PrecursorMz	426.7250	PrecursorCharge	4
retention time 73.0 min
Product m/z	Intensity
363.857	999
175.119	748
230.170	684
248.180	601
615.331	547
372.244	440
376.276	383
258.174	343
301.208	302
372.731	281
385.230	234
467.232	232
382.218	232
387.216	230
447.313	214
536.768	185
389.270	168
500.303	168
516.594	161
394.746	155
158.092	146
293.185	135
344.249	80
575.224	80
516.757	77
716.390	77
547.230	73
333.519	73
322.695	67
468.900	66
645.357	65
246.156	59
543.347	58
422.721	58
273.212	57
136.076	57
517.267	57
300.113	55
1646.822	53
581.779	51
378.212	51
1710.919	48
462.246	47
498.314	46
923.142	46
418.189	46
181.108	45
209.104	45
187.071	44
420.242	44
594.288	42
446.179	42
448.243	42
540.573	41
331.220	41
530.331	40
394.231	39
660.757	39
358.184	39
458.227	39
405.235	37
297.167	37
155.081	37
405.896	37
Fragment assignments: y1-NH3 = 158.092, y1 = 175.119, tag ion = 230.170, y4(2+) = 258.174, a1 = 273.212, b1 = 301.208, y5(2+) = 322.695, y2 = 331.220, a2 = 344.249, y8(3+) = 363.857, b2 = 372.244, y6-H2O(2+) = 378.212, y3-NH3 = 385.230, y6(2+) = 387.216, internal C[+57.0215]RE = 446.179, y4-NH3 = 498.314, b3 = 500.303, y8-NH3(2+) = 536.768, internal C[+57.0215]REE = 575.224, y9-NH3(2+) = 594.288, b4 = 615.331
Sequence: [+229.1629]-AAQDC[+57.0215]REELARR
Certainty: confident
Chemical formula: C65[13C]4H119N24[15N]O23S; Monoisotopic mass: 1702.8736 Da; Mass error: -1.6 ppm; Bond coverage: 9 of 11; Protein match: Torsin-4A (TOR4A, Q9NXH8); Precursor neutral mass: 1702.871 Da; Stretches of unproven order: C5-R6, L9-A10

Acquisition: The sample material stems from Homo sapiens. The sample: material: lung tissue; clinical group: never-smoker lung adenocarcinoma without EGFR or ALK alteration; extract: tryptic peptides, high-pH reversed-phase fraction, global proteome; fraction: 13. Digested with trypsin. Peptides were fragmented with HCD and the spectra were recorded on Q Exactive.